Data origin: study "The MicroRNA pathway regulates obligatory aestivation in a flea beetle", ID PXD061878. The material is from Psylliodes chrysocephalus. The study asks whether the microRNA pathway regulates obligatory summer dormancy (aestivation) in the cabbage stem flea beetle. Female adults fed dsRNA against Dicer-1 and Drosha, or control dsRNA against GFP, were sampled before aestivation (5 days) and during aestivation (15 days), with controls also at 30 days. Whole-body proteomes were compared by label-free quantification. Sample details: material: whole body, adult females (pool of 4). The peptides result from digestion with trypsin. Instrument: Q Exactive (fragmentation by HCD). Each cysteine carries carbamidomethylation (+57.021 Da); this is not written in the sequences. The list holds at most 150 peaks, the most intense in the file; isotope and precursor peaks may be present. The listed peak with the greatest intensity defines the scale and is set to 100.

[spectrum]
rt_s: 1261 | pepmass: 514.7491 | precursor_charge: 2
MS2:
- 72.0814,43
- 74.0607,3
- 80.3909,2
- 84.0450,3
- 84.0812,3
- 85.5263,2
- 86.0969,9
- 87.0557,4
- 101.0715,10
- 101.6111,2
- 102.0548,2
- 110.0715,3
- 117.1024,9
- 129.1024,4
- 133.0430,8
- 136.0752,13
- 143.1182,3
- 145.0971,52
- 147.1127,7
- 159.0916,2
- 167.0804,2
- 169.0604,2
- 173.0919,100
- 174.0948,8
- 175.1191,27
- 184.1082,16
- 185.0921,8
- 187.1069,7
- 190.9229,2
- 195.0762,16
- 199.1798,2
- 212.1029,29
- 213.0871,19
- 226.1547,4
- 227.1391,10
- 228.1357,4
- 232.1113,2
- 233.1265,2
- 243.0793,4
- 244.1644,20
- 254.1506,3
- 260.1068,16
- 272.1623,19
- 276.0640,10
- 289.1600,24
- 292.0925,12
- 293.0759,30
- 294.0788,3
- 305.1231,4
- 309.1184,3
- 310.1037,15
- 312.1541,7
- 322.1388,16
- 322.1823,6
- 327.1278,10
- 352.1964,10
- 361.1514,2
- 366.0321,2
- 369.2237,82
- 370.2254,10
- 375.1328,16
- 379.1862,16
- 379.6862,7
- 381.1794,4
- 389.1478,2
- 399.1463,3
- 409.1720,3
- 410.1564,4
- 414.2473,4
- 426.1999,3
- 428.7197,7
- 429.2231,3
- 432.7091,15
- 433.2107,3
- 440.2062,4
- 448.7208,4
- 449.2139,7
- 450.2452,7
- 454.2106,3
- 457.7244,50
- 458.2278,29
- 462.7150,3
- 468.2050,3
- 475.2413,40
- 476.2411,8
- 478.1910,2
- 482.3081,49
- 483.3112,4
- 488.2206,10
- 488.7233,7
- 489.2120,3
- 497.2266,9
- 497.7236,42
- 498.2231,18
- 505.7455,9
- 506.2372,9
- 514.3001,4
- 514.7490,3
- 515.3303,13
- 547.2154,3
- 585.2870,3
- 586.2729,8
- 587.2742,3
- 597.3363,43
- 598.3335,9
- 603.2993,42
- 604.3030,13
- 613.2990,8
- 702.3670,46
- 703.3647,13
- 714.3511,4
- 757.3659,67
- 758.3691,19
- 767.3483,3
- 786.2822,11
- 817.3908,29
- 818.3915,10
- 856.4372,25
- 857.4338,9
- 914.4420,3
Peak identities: 175.1191 y1, 289.1600 y2, 475.2413 y3, 603.2993 y4, 702.3670 y5, 817.3908 y6, 914.4420 y7, 457.7244 y7++, 212.1029 b2, 327.1278 b3, 426.1999 b4, 585.2870 y4-H2O, 586.2729 y4-NH3, 448.7208 y7-H2O++, 449.2139 y7-NH3++, 195.0762 b2-NH3, 309.1184 b3-H2O, 310.1037 b3-NH3, 409.1720 b4-NH3, 87.0557 a1, 184.1082 a2, 505.7455 precursor-H2O++, 506.2372 precursor-NH3++, 514.7490 precursor++, 312.1541 internal PDV, 72.0814 V immonium, 84.0450 Q-NH3 immonium, 101.0715 Q immonium, 159.0916 W immonium, 458.2278 y7++ isotope, 476.2411 y3 isotope, 587.2742 y4-NH3 isotope, 604.3030 y4 isotope, 703.3647 y5 isotope, 818.3915 y6 isotope
Matches:
- NPDVQWNR, 99%
PTMs: none | Calculated mass: 1027.4835 Da | Precursor error: +0.1 ppm | Matched intensity: 35% | From protein: Cytochrome c oxidase subunit NDUFA4 (PSYICH_LOCUS13313, A0A9P0GJA9) | Residues: 40-47 | Taxon: Psylliodes chrysocephalus | Residues the ladder does not order: none